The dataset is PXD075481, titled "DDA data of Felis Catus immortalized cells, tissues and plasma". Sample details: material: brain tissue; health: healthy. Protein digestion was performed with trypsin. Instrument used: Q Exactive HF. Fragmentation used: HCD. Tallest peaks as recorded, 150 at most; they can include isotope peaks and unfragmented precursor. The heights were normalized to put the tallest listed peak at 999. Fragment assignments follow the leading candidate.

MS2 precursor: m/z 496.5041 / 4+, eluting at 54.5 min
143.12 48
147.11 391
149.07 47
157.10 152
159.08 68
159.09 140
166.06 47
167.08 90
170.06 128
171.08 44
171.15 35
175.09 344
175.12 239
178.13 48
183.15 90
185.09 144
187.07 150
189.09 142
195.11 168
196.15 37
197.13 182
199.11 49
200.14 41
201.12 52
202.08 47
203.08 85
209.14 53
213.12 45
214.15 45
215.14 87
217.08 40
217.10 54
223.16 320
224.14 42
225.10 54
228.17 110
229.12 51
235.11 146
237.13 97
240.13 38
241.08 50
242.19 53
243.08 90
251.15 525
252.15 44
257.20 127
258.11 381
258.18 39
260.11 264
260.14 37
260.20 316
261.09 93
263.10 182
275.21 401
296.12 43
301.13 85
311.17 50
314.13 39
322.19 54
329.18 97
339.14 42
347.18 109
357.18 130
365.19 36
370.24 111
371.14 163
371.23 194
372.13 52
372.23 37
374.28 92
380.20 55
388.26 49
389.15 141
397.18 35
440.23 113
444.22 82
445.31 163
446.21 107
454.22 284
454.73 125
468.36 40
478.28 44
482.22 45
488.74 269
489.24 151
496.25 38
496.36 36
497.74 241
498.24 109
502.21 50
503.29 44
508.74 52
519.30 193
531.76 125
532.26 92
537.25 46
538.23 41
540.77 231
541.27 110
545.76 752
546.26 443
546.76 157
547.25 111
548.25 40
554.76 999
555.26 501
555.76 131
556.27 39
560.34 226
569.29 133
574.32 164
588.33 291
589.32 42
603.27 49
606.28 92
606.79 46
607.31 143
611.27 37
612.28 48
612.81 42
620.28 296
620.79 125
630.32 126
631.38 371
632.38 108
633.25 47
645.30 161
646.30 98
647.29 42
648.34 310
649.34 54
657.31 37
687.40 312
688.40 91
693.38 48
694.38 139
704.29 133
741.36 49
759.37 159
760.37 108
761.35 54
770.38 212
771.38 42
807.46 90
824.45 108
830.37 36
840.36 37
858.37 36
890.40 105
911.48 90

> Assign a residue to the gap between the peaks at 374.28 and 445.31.
gap=71.03; residue=alanine (A); residue mass=71.04

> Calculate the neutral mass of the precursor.
1981.987 Da, obtained as 4 × (m/z − 1.00728).

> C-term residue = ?
Lysine [K].

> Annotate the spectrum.
147.11  y1 +K
275.21  y2 +K
374.28  y3 +V
445.31  y4 +A
223.16  y4^2
560.34  y5 +D
631.38  y6 +A
251.15  b2 +HL
365.19  b3 +N
478.28  b4 +L
607.31  b5 +E
770.38  b6 +Y
454.22  b7^2 +H
554.76  b9^2 +SN
620.28  b10^2 +M
537.25  b14^3
257.20  y2-H2O
258.18  y2-NH3
347.18  b3-H2O
488.74  b8-H2O^2
545.76  b9-H2O^2
611.27  b10-H2O^2
761.35  b13-NH3^2
258.11  internal ADA
339.14  internal HSN
357.18  internal NLE
446.21  internal SNMI
252.15  b2 isotope
454.73  b7^2 isotope
489.24  b8-H2O^2 isotope
546.26  b9-H2O^2 isotope
546.76  b9-H2O^2 2nd isotope
555.26  b9^2 isotope
555.76  b9^2 2nd isotope
556.27  b9^2 3rd isotope
620.79  b10^2 isotope
771.38  b6 isotope

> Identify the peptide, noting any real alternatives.
HLNLEYHSNMIADAVKK (almost certain, 99%)